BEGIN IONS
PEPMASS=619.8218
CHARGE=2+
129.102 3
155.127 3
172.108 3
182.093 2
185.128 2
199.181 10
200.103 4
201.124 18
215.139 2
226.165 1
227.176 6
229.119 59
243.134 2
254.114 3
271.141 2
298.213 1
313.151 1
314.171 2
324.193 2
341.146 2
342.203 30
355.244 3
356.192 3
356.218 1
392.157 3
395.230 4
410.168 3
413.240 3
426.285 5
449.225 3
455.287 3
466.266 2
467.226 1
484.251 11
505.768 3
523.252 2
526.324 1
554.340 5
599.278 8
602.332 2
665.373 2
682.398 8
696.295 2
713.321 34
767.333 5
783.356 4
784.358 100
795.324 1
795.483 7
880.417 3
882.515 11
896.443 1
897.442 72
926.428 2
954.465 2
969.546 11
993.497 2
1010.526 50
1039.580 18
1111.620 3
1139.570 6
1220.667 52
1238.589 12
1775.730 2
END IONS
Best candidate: VEIIANDQGNR(+10.01) (prob. 75%) / VEILANDQGNR(+10.01) (prob. 25%)
I/L variants: identical fragment masses.
Peaks accounted for (top candidate):
y1	185.13
y3	356.19
y4	484.25
y5	599.28
y6	713.32
y7	784.36
y8	897.44
y8^2	449.23
y9	1010.53
y9^2	505.77
y10	1139.57
b2	229.12
b3	342.20
b4	455.29
b5	526.32
y4-NH3	467.23
y6-NH3	696.30
y7-NH3	767.33
y8-NH3	880.42
y9-NH3	993.50
b3-H2O	324.19
a2	201.12
int II-CO	199.18
int EI-CO	215.14
int II	227.18
int EI	243.13
int IIA	298.21
int EII	356.22

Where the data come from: The sample comes from Homo sapiens. Jurkat-PD-1-OST cells mixed with SILAC heavy (Lys8/Arg10) Raji cells plus SEE, lysed in n-dodecyl-β-maltoside, Strep-Tactin affinity purification, trypsin digestion; Orbitrap Fusion Lumos HCD data-dependent acquisition. Recorded for this sample: strain: Jurkat T cells with heavy-labelled Raji B cells; material: PD-1-OST affinity-purified complexes from cell lysate; extract: Strep-Tactin affinity purification. The protein sample was treated with trypsin for digestion. Tandem mass spectra were obtained on Orbitrap Fusion Lumos. Charge deconvolution was applied to those fragments whose charge was readable.